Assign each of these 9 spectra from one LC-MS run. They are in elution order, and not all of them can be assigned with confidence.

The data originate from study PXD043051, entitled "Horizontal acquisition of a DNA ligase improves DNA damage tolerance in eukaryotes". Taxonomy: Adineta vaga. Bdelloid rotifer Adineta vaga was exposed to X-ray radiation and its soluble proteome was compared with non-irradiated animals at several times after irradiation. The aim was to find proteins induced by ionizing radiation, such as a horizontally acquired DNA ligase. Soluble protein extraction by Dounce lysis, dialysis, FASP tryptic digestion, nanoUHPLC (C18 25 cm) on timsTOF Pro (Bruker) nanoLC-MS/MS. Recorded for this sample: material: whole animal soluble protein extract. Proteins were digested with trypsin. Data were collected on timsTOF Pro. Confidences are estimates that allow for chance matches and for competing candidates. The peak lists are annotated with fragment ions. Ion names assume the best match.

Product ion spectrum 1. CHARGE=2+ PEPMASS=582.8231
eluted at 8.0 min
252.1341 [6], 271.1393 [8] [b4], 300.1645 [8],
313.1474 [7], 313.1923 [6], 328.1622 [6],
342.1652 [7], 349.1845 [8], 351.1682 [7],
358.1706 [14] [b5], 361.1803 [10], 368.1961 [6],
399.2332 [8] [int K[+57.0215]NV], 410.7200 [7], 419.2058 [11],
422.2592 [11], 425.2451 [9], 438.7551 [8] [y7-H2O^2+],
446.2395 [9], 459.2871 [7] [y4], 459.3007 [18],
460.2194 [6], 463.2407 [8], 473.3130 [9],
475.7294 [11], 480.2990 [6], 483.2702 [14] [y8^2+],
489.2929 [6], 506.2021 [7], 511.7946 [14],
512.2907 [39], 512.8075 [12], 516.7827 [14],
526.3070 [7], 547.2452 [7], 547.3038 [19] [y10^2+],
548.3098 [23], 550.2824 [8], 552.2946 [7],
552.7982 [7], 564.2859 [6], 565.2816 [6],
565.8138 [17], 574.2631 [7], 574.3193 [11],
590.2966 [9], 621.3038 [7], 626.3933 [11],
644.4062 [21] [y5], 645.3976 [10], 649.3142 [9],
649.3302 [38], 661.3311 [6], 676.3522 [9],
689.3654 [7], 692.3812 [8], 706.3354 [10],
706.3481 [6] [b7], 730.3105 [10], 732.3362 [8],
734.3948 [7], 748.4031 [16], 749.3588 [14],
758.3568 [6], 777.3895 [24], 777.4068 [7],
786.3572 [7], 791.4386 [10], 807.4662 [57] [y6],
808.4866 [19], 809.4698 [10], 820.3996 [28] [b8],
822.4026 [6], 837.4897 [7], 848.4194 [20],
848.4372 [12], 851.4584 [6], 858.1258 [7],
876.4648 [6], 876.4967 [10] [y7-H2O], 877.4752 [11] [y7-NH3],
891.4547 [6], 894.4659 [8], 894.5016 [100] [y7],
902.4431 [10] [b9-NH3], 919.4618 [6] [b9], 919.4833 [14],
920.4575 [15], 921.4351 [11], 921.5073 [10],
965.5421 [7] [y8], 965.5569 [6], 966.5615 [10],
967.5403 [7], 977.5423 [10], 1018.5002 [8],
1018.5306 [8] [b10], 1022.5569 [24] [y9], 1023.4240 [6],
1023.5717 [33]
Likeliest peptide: AAGASYK[+57.0215]NVVK (prob. 0.90)
Molecular formula: C51H85N15O16; Explained intensity: 30%; Observed mass: 1163.632 Da; Residues whose order the peaks leave open: none

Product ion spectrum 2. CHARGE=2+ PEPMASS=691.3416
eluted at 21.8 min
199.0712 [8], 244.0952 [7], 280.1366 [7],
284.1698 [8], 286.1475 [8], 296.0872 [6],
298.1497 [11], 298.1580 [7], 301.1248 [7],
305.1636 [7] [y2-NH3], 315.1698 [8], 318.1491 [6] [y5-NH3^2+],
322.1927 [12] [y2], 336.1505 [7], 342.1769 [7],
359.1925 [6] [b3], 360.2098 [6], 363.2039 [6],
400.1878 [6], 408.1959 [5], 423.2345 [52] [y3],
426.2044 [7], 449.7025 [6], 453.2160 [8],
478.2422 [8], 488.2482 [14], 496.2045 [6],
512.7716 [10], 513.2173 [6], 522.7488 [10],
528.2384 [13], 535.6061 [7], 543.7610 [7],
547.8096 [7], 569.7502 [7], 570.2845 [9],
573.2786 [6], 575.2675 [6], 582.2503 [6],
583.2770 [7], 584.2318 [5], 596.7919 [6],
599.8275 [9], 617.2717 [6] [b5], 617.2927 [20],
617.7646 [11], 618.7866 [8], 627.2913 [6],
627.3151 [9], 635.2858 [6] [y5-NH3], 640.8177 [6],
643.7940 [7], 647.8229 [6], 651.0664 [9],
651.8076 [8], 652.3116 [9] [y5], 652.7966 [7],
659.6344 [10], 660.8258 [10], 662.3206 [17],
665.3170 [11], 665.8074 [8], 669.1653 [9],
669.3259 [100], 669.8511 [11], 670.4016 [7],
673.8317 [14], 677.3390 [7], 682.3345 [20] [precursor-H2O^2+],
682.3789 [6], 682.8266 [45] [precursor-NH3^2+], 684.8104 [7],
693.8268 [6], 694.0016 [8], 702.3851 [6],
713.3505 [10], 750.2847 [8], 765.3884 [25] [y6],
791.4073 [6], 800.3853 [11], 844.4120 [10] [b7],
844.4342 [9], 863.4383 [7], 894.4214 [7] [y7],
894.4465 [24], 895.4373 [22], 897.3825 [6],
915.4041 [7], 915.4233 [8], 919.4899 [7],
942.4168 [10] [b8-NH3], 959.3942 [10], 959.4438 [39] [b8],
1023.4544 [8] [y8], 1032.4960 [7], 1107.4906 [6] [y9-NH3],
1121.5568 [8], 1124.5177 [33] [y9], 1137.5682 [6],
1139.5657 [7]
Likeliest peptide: T[+27.9949]KTEELNDTFR (prob. 0.80) / [+27.9949]-TKTEELNDTFR (prob. 0.05) / other (prob. 0.15)
The peaks do not settle the modification site.
Observed mass: 1380.669 Da

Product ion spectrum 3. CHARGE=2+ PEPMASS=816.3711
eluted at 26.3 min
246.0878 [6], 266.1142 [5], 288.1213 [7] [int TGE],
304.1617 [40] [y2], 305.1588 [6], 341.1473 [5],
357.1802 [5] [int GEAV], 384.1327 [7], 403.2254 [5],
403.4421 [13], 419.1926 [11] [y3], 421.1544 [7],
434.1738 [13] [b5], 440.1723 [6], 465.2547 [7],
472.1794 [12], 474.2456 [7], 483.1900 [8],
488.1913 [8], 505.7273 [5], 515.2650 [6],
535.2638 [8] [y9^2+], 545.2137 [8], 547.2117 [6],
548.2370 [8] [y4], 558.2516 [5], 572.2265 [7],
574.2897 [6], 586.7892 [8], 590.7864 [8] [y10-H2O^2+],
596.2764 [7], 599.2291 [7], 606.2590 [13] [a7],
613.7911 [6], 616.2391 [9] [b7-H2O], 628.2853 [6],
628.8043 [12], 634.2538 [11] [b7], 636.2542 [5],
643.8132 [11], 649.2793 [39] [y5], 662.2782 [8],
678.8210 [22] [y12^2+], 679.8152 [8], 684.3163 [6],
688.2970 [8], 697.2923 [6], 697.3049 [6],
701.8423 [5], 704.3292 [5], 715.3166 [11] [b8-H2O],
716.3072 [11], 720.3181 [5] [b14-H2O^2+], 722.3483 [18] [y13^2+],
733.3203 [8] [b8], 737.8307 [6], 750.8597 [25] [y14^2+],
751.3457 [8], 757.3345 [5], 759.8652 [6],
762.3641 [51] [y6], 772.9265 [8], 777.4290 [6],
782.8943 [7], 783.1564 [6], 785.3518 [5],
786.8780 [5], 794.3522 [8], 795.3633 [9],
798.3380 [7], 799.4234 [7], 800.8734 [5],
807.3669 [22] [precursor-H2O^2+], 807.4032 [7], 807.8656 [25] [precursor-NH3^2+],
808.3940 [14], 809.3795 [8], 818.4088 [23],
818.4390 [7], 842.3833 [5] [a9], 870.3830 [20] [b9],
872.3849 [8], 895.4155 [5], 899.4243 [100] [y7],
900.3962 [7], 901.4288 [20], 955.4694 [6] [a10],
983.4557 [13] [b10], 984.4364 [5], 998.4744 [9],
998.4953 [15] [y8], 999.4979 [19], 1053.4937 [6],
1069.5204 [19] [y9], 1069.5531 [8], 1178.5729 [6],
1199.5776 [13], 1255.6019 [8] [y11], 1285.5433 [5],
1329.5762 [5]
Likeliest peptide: MGSTGEAVHLTEDER (prob. 0.99)
Molecular formula: C65H106N20O27S; Explained intensity: 50%; Observed mass: 1630.728 Da; Specificity: one end was not made by the enzyme; Residues whose order the peaks leave open: E14-R15

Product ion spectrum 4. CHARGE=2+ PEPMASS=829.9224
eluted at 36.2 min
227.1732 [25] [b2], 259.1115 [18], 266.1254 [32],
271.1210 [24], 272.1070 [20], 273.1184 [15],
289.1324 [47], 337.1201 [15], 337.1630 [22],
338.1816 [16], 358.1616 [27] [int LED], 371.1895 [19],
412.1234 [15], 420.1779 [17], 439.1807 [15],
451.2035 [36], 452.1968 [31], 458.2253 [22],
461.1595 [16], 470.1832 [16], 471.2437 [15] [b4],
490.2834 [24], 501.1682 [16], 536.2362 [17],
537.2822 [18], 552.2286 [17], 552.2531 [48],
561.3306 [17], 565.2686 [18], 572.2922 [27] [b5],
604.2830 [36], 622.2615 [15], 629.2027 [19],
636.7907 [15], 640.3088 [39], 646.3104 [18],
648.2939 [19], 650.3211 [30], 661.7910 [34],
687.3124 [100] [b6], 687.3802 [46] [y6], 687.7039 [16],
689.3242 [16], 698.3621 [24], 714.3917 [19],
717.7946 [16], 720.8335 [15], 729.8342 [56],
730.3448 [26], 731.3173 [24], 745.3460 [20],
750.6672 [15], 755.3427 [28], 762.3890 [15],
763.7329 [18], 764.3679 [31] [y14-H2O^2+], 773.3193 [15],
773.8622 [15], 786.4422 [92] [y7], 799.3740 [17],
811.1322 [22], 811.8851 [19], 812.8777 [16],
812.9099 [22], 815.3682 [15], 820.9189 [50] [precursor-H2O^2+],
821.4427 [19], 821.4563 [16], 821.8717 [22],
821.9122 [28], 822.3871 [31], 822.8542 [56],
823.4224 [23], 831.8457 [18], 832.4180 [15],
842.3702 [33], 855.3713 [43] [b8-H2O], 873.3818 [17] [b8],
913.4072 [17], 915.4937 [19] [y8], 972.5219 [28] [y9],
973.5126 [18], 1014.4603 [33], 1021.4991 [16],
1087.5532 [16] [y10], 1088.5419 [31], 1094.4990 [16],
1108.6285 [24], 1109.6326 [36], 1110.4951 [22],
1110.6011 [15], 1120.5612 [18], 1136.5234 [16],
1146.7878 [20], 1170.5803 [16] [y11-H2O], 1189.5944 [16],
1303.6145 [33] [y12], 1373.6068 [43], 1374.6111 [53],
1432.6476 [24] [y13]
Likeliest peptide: LLEDTN[+0.9840]GEVQNQAVK (prob. 0.99)
Molecular formula: C69H115N19O28; Explained intensity: 24%; Observed mass: 1657.830 Da; Residues whose order the peaks leave open: Q10-K15

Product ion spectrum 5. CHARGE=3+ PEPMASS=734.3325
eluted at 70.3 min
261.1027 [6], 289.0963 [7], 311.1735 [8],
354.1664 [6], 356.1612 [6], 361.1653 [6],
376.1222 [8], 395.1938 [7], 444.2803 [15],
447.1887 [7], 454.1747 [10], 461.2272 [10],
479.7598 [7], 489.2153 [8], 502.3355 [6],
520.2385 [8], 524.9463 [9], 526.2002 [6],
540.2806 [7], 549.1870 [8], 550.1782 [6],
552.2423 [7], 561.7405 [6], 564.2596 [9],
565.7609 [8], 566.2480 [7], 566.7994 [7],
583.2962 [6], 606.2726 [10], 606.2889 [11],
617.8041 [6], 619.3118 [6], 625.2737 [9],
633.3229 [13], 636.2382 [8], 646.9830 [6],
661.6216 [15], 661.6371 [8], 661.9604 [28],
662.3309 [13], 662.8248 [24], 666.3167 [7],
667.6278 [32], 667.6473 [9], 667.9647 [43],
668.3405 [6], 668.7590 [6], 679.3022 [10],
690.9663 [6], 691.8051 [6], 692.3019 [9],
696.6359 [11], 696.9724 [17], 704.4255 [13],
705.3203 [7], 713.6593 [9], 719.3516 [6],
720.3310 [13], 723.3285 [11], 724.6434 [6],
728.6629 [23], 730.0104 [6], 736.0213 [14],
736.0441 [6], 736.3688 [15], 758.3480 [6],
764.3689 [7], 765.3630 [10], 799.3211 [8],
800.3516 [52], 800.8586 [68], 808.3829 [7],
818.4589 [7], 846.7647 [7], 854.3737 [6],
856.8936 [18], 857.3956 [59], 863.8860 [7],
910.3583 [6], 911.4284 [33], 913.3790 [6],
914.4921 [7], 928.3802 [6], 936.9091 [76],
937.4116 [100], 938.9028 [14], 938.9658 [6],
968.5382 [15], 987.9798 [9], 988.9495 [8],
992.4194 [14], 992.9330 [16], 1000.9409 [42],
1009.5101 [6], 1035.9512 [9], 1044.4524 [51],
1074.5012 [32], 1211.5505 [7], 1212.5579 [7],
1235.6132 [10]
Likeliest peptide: not identified
Observed mass: 2199.976 Da

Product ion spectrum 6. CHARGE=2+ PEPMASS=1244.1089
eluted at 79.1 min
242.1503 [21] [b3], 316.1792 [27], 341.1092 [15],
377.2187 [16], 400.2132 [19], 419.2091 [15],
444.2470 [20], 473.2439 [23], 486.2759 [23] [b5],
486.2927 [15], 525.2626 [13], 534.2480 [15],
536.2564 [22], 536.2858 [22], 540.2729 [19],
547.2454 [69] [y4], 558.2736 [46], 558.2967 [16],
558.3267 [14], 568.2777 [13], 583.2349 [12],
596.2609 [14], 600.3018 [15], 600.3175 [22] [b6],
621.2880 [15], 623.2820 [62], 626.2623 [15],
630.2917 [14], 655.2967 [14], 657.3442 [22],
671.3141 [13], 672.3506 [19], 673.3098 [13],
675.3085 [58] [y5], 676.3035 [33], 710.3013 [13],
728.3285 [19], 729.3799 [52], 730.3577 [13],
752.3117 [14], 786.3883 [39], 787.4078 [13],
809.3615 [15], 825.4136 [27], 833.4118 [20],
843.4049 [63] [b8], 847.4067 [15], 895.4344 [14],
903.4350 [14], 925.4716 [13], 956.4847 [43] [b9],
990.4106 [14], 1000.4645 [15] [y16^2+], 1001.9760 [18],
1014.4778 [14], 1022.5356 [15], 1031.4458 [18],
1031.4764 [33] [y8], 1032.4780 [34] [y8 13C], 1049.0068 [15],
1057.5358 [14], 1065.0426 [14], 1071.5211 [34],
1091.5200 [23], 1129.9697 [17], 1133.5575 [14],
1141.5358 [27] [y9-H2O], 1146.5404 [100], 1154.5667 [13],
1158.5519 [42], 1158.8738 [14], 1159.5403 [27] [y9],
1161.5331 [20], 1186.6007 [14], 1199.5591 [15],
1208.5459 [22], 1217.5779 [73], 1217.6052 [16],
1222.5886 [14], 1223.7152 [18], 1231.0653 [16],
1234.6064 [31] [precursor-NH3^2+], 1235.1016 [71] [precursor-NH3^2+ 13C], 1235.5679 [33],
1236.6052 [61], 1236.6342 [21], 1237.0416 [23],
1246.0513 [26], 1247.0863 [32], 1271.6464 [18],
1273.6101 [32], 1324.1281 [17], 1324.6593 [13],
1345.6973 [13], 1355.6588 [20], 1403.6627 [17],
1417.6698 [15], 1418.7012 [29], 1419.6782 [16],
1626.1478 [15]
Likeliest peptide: AVAMLNQDIQELQENLQEENR with an M+2 precursor (prob. 0.65) / other (prob. 0.35)
Observed mass: 2486.203 Da (M+2 peak)

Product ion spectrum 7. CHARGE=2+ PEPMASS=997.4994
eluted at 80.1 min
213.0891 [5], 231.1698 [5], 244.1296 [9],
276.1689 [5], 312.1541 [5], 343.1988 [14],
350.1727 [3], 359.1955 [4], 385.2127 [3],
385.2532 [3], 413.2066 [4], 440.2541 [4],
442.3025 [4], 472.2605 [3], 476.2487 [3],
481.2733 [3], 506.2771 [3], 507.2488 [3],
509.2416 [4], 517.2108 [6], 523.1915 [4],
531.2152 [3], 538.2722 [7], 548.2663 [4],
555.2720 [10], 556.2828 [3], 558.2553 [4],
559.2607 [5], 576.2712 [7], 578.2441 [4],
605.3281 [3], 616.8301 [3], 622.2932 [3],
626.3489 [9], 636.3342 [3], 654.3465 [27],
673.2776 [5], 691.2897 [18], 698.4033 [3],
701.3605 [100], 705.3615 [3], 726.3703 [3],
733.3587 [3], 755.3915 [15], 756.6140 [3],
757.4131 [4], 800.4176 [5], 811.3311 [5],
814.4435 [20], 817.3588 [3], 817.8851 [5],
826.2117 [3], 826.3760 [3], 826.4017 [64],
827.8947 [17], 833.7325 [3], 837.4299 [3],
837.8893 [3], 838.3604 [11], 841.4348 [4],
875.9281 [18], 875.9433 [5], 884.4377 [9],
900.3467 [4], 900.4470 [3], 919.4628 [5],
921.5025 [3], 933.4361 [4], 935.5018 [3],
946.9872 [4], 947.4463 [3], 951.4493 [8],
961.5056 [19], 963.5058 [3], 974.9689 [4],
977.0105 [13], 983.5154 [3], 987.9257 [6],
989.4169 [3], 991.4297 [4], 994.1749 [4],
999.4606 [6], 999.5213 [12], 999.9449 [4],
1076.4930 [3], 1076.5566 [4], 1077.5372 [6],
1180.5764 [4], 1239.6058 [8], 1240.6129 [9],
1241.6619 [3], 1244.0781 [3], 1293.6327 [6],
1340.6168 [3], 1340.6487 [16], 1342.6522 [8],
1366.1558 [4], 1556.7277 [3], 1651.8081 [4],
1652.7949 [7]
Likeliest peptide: no peptide assigned
Observed mass: 1992.984 Da

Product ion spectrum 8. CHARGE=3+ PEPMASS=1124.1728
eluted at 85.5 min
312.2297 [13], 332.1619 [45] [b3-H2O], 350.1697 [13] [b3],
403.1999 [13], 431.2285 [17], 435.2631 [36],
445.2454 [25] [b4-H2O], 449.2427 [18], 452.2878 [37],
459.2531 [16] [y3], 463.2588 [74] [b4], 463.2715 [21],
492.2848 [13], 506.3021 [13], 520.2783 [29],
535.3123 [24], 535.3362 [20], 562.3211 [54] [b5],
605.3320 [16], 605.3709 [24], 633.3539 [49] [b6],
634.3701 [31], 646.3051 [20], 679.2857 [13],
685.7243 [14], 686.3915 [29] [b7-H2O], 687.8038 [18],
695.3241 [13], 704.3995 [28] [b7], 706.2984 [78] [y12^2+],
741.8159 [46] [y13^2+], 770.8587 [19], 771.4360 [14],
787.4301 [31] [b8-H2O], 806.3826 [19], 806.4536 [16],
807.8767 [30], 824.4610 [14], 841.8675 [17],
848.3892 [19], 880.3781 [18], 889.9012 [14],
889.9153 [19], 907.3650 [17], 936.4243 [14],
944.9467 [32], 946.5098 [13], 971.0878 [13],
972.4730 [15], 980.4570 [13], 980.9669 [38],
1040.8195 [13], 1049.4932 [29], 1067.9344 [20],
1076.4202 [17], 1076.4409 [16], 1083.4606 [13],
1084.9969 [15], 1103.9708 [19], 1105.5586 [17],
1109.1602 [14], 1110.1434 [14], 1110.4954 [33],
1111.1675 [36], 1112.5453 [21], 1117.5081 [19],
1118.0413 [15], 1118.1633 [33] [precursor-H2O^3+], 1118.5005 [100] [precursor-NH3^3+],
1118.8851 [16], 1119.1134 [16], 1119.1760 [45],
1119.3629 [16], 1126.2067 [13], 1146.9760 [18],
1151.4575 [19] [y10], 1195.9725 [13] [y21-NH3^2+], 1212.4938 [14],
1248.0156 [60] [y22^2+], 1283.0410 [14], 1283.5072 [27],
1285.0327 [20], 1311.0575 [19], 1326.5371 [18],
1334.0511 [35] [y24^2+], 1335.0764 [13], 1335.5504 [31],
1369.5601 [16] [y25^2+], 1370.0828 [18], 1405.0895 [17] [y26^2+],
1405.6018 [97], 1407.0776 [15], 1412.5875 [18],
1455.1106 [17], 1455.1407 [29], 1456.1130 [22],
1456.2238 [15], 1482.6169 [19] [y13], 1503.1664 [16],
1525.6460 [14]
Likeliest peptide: YSVIVAATASDAAP[+15.9949]LQYLAPYSGC[+57.0215]AMGEHFR with a calcium ion in place of two protons (+37.947 Da) (unlocalised) (prob. 0.40) / other (prob. 0.60)
Observed mass: 3369.497 Da

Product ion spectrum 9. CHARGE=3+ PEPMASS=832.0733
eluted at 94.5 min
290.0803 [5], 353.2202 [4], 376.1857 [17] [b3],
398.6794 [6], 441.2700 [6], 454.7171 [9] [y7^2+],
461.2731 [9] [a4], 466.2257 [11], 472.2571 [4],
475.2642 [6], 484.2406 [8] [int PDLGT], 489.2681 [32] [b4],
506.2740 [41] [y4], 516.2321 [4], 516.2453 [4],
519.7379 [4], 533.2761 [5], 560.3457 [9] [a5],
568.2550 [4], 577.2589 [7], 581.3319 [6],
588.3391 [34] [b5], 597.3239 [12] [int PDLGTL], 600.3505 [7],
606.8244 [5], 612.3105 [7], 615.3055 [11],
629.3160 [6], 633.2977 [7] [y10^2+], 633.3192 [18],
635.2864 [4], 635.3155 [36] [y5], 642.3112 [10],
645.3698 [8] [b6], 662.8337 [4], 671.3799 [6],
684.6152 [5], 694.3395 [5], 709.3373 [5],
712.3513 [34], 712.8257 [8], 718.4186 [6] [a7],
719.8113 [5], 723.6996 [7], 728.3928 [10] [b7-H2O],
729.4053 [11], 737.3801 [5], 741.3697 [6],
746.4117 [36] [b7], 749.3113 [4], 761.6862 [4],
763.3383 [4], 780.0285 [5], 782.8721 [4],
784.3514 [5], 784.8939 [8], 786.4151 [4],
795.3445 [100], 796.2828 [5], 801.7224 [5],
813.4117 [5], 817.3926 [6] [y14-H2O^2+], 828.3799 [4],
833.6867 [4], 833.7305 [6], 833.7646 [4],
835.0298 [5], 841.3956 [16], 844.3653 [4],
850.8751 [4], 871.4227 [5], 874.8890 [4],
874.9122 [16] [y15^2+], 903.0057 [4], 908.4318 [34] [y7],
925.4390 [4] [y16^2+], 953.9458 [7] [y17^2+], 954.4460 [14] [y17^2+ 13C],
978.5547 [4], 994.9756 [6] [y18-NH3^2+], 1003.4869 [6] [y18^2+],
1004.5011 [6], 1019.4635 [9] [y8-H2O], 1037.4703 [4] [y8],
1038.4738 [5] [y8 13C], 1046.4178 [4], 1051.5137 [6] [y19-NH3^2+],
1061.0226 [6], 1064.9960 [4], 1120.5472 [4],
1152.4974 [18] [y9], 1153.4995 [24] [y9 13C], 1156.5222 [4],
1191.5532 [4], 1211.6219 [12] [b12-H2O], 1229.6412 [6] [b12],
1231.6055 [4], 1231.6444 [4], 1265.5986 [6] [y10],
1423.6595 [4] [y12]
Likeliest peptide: IFDIVGTPDLGTLDEVC[+71.0371]EPYAR (prob. 0.75) / other (prob. 0.25)
Observed mass: 2493.198 Da